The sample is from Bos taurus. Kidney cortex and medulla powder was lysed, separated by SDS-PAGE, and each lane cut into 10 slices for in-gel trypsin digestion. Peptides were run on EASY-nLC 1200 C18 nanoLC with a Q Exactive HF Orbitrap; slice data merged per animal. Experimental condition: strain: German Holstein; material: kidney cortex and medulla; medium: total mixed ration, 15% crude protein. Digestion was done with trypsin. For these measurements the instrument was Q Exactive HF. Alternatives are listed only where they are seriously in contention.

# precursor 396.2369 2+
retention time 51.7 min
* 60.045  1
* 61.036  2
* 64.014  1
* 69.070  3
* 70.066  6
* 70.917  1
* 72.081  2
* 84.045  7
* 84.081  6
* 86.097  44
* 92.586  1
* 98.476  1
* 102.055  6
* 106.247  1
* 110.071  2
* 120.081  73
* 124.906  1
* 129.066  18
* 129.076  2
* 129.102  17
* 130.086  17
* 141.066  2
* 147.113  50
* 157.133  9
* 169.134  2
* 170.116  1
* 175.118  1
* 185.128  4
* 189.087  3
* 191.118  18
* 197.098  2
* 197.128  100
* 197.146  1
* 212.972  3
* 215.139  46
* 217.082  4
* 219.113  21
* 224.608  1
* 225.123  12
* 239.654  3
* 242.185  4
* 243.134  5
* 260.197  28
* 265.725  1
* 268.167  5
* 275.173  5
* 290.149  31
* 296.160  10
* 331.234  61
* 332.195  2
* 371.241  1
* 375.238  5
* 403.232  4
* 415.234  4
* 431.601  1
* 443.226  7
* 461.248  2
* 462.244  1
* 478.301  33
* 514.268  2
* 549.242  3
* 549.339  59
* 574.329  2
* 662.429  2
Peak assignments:
y1 147.11
y2 260.20
y3 331.23
y4 478.30
y4(2+) 239.65
y5 549.34
y5(2+) 275.17
y6 662.43
b2 243.13
y1-H2O 129.10
y1-NH3 130.09
y2-H2O 242.19
b2-H2O 225.12
b3-H2O 296.16
b4-H2O 443.23
b5-H2O 514.27
a1 102.06
a2 215.14
int IA-CO 157.13
int IA 185.13
int AF-CO 191.12
int AF 219.11
int AFA 290.15
int IAF 332.20
int IAFA 403.23
immonium E-H2O 84.05
immonium K-NH3 84.08
immonium L/I 86.10
immonium F 120.08
Leading candidate: EIAFAIK
Estimated confidence: 0.99
Other candidates: nothing close
Modifications: none
Molecular formula: C38H62N8O10
Calculated mass: 790.4589 Da
Error: +0.5 ppm
Matched intensity: 75%
Bonds covered: 6 of 6
Protein match: Methylmalonyl-CoA mutase, mitochondrial (MMUT, Q9GK13)
Protein positions: 596-602
Species: Bos taurus
Precursor neutral mass: 790.459 Da